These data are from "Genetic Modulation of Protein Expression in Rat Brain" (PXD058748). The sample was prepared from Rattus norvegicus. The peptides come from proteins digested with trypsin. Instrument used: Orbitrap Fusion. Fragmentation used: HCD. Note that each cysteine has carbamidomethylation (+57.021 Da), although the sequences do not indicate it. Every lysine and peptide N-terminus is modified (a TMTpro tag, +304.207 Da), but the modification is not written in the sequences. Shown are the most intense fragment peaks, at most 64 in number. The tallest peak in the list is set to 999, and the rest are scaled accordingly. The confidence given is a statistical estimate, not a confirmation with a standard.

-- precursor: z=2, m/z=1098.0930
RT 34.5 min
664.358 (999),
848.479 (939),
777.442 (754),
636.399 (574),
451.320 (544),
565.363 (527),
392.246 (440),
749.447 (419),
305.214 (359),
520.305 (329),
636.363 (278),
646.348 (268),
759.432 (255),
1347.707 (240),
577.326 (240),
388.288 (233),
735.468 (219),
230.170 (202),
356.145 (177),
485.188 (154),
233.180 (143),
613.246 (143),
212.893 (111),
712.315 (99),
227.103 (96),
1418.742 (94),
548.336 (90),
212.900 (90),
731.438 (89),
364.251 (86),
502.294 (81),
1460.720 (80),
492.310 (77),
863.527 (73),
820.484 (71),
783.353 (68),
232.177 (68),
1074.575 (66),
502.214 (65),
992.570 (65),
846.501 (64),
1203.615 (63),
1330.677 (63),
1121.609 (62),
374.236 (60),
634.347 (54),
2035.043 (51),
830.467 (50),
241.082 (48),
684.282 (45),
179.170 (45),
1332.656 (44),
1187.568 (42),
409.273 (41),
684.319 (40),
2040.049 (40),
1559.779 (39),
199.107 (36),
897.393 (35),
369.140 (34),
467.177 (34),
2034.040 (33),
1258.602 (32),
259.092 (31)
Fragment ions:
  451.320 y1
  565.363 y2
  636.399 y3
  735.468 y4
  863.527 y5
  992.570 y6
  1121.609 y7
  1347.707 y9
  1418.742 y10
  392.246 b1
  520.305 b2
  577.326 b3
  664.358 b4
  777.442 b5
  848.479 b6
  1074.575 b8
  1203.615 b9
  1332.656 b10
  1460.720 b11
  1559.779 b12
  548.336 y2-NH3
  846.501 y5-NH3
  1330.677 y9-NH3
  502.294 b2-H2O
  646.348 b4-H2O
  759.432 b5-H2O
  830.467 b6-H2O
  364.251 a1
  492.310 a2
  636.363 a4
  749.447 a5
  820.484 a6
  199.107 int(PE-CO)
  227.103 int(PE)
  241.082 int(EE-H2O)
  259.092 int(EE)
  356.145 int(PEE)
  485.188 int(PEEE)
  613.246 int(PEEEQ)
  712.315 int(PEEEQV)
  305.214 tag ion
Assignment: SQGSIAPEEEQVANK, confident, 99%
Modified residues: only the fixed ones
Formula: C81[13C]14H157N21[15N]4O33
Share of listed intensity explained: 85%
Bonds covered: 13 of 14
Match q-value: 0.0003
Protein: SWI/SNF-related matrix-associated actin-dependent regulator of chromatin subfamily E member 1 (Smarce1, Q56A18)
Measured neutral mass: 2194.171 Da
Residues the ladder does not order: P7-E8